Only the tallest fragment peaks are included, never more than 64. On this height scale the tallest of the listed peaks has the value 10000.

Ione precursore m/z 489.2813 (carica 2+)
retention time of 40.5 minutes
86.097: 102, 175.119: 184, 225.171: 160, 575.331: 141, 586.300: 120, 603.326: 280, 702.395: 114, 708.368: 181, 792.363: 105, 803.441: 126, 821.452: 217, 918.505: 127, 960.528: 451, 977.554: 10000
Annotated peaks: {"86.10": "immonium L/I", "175.12": "y(1)", "575.33": "a(5)", "586.30": "b(5)-NH3", "603.33": "b(5)", "702.40": "b(6)", "708.37": "y(6)", "803.44": "b(7)", "821.45": "y(7)", "977.55": "prec"}
Likeliest peptide: RLFGEVTR
Assignment confidence: strong, 90%
Modifications: none
Calculated monoisotopic mass: 976.5454 Da
Precursor mass error: +2.7 ppm
Share of listed intensity explained: 93%
Bonds covered: 5 of 7
Protein match: Small ribosomal subunit protein mS33 (MRPS33, Q9Y291)
Protein positions: 17-24

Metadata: Sample species: Homo sapiens. Sample conditions: run type: fraction series; strain: SK-N-MC expressing HLA-A*02:01; material: cells; health: Ewing sarcoma; treatment: untreated; extract: HLA class I peptides (bb7.2 immunoprecipitation); fraction: 7. These peptides were analyzed without prior protease digestion. The instrument used was Orbitrap Fusion.